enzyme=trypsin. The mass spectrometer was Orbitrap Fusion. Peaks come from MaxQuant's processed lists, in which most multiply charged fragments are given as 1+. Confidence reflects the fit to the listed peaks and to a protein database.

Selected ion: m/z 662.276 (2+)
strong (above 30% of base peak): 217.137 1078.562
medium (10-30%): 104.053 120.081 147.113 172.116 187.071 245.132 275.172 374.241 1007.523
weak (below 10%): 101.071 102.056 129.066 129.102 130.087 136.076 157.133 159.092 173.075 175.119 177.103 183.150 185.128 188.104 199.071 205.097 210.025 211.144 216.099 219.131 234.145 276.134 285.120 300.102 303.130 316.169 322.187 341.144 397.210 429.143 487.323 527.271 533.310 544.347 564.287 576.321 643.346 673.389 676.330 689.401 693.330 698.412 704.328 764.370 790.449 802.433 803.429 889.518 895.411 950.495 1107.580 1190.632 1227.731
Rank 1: C[Pyro-carbamidomethyl]VGEMAENQFR, probability 40%
Interpreted peaks:
* 101.071 = imm Q
* 102.056 = imm E
* 104.053 = imm M
* 120.081 = imm F
* 175.119 = y1
* 300.102 = b3
* 322.187 = y2
* 429.143 = b4
* 564.287 = y4
* 693.330 = y5
* 764.370 = y6
* 895.411 = y7